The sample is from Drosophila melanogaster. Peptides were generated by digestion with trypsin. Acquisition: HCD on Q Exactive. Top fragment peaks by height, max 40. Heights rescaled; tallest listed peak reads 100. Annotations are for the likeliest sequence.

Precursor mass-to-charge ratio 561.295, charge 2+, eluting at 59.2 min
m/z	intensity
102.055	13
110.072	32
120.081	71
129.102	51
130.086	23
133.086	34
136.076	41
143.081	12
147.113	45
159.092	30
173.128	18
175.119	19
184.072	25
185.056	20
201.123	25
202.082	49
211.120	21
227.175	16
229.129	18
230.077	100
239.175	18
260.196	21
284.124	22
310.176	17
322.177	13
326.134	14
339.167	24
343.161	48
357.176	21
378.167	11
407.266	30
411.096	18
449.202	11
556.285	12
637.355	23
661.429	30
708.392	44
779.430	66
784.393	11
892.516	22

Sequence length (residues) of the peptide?
10 residues long.

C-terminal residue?
K, lysine.

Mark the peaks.
147.11: y1, 260.20: y2, 407.27: y3, 637.36: y5, 708.39: y6, 779.43: y7, 892.52: y8, 230.08: b2, 343.16: b3, 129.10: y1-18, 130.09: y1-17, 310.18: y5-18^2, 326.13: b3-17, 202.08: a2, 143.08: internal AA, 378.17: internal TEF, 449.20: internal ATEF, 102.06: immonium E, 120.08: immonium F

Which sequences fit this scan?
{"NDLAATEFLK": "99%"}

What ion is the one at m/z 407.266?
You are looking at y3 at m/z 407.266, which corresponds to the last 3 residues (FLK), charge 1+.

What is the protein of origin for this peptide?
Putative rRNA methyltransferase (dSpb1, Q9VXK5), residues 253 to 262.

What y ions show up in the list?
y1, y2, y3, y5, y6, y7 and y8.

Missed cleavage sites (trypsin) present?
No missed cleavages.